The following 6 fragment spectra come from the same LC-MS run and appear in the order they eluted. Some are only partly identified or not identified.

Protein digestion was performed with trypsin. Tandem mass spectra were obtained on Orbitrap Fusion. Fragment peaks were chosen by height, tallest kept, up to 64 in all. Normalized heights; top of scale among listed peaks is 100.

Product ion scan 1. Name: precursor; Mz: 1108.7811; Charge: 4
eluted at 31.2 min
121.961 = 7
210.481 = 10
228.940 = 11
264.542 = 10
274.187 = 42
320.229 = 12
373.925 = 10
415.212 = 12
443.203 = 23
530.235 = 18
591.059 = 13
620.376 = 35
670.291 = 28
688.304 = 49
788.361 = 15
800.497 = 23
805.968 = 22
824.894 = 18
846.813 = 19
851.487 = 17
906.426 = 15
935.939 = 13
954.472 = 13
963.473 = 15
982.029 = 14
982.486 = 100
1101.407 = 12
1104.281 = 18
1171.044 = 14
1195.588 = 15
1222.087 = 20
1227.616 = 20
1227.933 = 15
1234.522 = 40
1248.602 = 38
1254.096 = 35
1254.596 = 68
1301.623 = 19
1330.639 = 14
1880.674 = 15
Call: ASFHSGTPPPFGGASHLYIPAPPHHHPHHHAPQQHQM(ox)DVR selected as M+1
Confidence in the match: 50%
Alternative assignments: another sequence or form 50%
Precursor neutral mass: 4431.095 Da (M+1 peak)
Peak identities: 274.187 y2 +VR; 935.939 y15++; 1254.096 y21++; 1248.602 y33+++; 443.203 b4; 530.235 b5 +S; 688.304 b7 +GT; 824.894 b17++; 906.426 b18++ +Y; 1222.087 y21-CH4SO++; 1301.623 y22-H2O++; 670.291 b7-H2O; 1104.281 parent-NH3++++; 1254.596 y21++ isotope

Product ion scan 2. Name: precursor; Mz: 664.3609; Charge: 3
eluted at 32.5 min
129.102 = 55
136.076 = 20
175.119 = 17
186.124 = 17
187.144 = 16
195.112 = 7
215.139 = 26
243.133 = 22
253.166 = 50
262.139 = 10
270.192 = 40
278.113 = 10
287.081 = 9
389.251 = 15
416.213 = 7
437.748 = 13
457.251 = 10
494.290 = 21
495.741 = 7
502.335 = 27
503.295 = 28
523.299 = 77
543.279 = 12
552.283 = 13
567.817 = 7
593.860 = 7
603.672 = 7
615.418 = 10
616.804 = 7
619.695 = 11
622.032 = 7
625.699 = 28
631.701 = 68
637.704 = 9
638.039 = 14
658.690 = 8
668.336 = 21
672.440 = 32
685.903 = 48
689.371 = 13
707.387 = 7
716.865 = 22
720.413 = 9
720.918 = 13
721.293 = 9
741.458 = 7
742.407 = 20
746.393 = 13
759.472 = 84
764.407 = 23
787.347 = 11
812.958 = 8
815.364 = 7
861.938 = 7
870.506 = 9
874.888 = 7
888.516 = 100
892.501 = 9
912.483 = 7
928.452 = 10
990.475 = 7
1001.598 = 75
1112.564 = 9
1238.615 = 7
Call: LRPSS(ph)PSGKLESGIILTR
Confidence in the match: 95%
Bond coverage: 11 of 17 | Precursor neutral mass: 1990.061 Da | Order not fixed by the main ion series: L1-R2, P3-S5, P6-S7, G8-K9, L16-T17
Peak identities: 175.119 y1 +R; 389.251 y3 +LT; 502.335 y4 +I; 615.418 y5 +I; 672.440 y6 +G; 759.472 y7 +S; 888.516 y8 +E; 1001.598 y9 +L; 593.860 y11++ +GK; 685.903 y13++ +PS; 270.192 b2 +LR; 990.475 b9; 495.741 b9++; 552.283 b10++ +L; 616.804 b11++ +E; 186.124 y3-H2O++; 741.458 y7-H2O; 870.506 y8-H2O; 720.413 y14-H3PO4++; 253.166 b2-NH3; 523.299 b5-H3PO4; 707.387 b7-H3PO4; 787.347 b7-H2O; 764.407 b8-H3PO4; 892.501 b9-H3PO4; 503.295 b10-H3PO4++; 543.279 b10-H2O++; 567.817 b11-H3PO4++; 631.701 parent-H3PO4+++; 658.690 parent-NH3+++; 187.144 internal LT-CO; 215.139 internal LT; 243.133 internal LE; 720.918 y14-H3PO4++ isotope

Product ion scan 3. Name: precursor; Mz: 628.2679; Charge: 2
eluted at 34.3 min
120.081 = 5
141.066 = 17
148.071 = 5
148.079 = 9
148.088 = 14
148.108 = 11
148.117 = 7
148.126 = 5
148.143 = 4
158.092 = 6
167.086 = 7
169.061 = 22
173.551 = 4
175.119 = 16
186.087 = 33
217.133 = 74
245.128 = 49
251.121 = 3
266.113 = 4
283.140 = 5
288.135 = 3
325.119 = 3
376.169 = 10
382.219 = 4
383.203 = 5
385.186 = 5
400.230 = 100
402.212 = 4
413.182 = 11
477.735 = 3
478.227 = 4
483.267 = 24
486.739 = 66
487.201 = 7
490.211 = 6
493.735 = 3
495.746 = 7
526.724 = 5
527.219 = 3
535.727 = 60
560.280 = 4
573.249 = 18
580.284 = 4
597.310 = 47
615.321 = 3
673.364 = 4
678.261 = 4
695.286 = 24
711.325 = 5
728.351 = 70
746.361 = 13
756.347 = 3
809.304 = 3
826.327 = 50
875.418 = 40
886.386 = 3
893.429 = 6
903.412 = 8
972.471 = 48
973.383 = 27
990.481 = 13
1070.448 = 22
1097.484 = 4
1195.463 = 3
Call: ANPFMNT(ph)PQR
Confidence in the match: 99%
Bond coverage: 6 of 9 | Precursor neutral mass: 1254.521 Da | Order not fixed by the main ion series: A1-N2, N6-T7, P8-Q9
Peak identities: 175.119 y1 +R; 400.230 y3 +PQ; 695.286 y5 +NT(ph); 826.327 y6 +M; 487.201 y7++ +F; 1070.448 y8 +P; 535.727 y8++; 186.087 b2 +AN; 283.140 b3 +P; 382.219 y3-H2O; 383.203 y3-NH3; 483.267 y4-H3PO4; 597.310 y5-H3PO4; 678.261 y5-NH3; 728.351 y6-H3PO4; 809.304 y6-NH3; 875.418 y7-H3PO4; 972.471 y8-H3PO4; 486.739 y8-H3PO4++; 526.724 y8-H2O++; 527.219 y8-NH3++; 169.061 b2-NH3; 266.113 b3-NH3; 413.182 b4-NH3; 158.092 a2; 217.133 internal PF-CO; 245.128 internal PF; 376.169 internal PFM; 490.211 internal NPFM; 120.081 imm. F

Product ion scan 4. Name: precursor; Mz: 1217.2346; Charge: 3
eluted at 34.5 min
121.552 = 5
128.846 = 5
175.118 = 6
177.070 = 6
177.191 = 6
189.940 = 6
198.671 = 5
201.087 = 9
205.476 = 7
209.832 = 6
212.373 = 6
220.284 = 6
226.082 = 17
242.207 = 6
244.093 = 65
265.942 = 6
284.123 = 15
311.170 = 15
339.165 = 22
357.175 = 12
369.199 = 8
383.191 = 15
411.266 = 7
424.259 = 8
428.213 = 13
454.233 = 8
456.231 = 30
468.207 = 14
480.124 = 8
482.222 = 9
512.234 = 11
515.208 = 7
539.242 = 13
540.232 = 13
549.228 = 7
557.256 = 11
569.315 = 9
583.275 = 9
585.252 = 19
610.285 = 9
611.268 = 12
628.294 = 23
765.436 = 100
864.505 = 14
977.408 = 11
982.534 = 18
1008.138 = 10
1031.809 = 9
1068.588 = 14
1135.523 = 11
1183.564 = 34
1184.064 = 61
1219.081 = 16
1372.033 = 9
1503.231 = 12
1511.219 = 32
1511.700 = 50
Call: ENIEAAPGEVSDAPPTKQDDEEEEGFVPVISHGR selected as M+1
Confidence in the match: 90%
Bond coverage: 13 of 33 | Precursor neutral mass: 3648.682 Da (M+1 peak) | Order not fixed by the main ion series: E1-N2, E4-A5, P7-D12, P14-E24, G25-F26, P28-V29, H32-G33
Peak identities: 175.118 y1 +R; 369.199 y3 +HG; 456.231 y4 +S; 569.315 y5 +I; 765.436 y7 +PV; 864.505 y8 +V; 1068.588 y10 +GF; 1183.564 y21++; 1219.081 y22++ +A; 1511.219 y28++; 244.093 b2 +EN; 357.175 b3 +I; 557.256 b5 +EA; 628.294 b6 +A; 226.082 b2-H2O; 339.165 b3-H2O; 468.207 b4-H2O; 539.242 b5-H2O; 540.232 b5-NH3; 610.285 b6-H2O; 611.268 b6-NH3; 201.087 internal EA; 284.123 internal PGE; 383.191 internal PGEV; 428.213 internal NIEA; 585.252 internal PGEVSD; 1184.064 y21++ isotope

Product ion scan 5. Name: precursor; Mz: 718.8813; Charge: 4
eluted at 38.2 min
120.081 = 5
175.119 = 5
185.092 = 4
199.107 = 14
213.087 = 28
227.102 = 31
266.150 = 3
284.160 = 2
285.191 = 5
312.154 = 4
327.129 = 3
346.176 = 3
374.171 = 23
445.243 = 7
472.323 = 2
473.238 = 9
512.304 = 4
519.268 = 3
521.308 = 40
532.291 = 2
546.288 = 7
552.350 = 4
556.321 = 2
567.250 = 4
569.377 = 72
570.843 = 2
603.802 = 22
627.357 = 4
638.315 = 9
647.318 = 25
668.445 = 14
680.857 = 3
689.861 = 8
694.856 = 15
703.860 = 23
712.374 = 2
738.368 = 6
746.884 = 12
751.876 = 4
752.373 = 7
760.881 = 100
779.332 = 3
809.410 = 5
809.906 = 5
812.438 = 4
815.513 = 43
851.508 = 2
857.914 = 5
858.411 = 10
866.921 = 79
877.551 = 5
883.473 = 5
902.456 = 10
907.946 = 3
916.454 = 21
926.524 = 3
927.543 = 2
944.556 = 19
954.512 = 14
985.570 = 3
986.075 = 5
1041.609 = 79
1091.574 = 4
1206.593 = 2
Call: TGR(me)GGLAGGAAAHDSLNPDVPEFVPLALR
Confidence in the match: 80%
Alternative assignments: another sequence or form 20%
Precursor neutral mass: 2871.496 Da
Peak identities: 175.119 y1 +R; 472.323 y4 +LAL; 569.377 y5 +P; 285.191 y5++; 668.445 y6 +V; 815.513 y7 +F; 944.556 y8 +E; 1041.609 y9 +P; 521.308 y9++; 570.843 y10++ +V; 556.321 b6; 627.357 b7 +A; 812.438 b10 +GGA; 883.473 b11 +A; 954.512 b12 +A; 1091.574 b13 +H; 546.288 b13++; 1206.593 b14 +D; 603.802 b14++; 647.318 b15++ +S; 703.860 b16++ +L; 760.881 b17++ +N; 809.410 b18++ +P; 866.921 b19++ +D; 916.454 b20++ +V; 552.350 y5-NH3; 512.304 y9-H2O++; 638.315 b15-H2O++; 694.856 b16-H2O++; 751.876 b17-H2O++; 752.373 b17-NH3++; 857.914 b19-H2O++; 858.411 b19-NH3++; 907.946 b20-NH3++; 185.092 internal PD-CO; 199.107 internal PE-CO; 213.087 internal PD; 227.102 internal PE; 312.154 internal PDV; 327.129 internal NPD; 374.171 internal PEF; 473.238 internal VPEF; 120.081 imm. F; 809.906 b18++ isotope

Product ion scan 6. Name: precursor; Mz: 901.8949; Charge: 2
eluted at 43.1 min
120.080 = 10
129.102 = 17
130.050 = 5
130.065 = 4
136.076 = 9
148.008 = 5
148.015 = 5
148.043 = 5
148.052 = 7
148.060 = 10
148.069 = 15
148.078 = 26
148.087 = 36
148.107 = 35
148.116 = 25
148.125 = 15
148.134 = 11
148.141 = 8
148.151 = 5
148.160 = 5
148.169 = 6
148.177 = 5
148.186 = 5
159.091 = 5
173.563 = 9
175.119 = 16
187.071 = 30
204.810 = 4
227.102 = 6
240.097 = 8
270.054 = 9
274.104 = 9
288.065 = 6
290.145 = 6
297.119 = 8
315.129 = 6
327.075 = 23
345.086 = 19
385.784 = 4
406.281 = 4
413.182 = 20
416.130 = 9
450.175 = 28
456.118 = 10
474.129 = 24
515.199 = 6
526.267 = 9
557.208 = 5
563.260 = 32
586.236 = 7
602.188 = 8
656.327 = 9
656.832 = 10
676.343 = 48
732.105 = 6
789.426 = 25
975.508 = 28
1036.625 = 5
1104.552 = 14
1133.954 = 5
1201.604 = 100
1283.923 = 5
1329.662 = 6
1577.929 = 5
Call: C(pyrocam)GSGEQPEWILLC(cam)DR
Confidence in the match: 70%
Alternative assignments: another sequence or form 30%
Precursor neutral mass: 1801.775 Da
Peak identities: 175.119 y1 +R; 290.145 y2 +D; 450.175 y3 +C(cam); 563.260 y4 +L; 676.343 y5 +L; 789.426 y6 +I; 975.508 y7 +W; 1104.552 y8 +E; 1201.604 y9 +P; 1329.662 y10 +Q; 288.065 b3 +C(pyrocam)GS; 345.086 b4 +G; 474.129 b5 +E; 602.188 b6 +Q; 656.327 y10-H2O++; 270.054 b3-H2O; 327.075 b4-H2O; 456.118 b5-H2O; 187.071 internal GE; 227.102 internal PE; 274.104 internal SGE; 297.119 internal GEQ-H2O; 315.129 internal GEQ; 413.182 internal PEW; 526.267 internal PEWI; 159.091 imm. W; 656.832 y10-H2O++ isotope